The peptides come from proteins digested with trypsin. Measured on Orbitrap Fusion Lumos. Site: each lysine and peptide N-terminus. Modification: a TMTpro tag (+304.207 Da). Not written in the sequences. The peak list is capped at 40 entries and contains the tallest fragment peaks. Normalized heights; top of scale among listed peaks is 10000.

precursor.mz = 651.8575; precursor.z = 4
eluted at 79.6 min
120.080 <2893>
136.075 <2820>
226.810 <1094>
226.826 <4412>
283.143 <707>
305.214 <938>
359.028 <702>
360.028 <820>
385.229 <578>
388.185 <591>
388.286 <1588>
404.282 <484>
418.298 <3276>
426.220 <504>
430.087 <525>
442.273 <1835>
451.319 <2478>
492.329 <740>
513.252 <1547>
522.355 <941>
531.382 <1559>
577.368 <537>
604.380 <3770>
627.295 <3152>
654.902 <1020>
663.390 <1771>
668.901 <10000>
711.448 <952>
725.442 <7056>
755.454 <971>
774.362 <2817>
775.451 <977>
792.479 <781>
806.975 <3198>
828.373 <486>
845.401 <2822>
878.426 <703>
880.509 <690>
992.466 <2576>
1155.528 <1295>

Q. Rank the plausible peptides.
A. ILEDKELYFAFNSHNR
Conf.: 0.99

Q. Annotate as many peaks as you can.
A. 120.080 is imm(F) | 136.075 is imm(Y) | 305.214 is whole tag | 418.298 is b1 | 426.220 is y3 | 513.252 is y4 | 531.382 is b2 | 604.380 is b5(2+) | 627.295 is y5 | 668.901 is b6(2+) | 725.442 is b7(2+) | 774.362 is y6 | 775.451 is b4 | 806.975 is b8(2+) | 828.373 is y7-17 | 845.401 is y7 | 880.509 is b9(2+) | 992.466 is y8 | 1155.528 is y9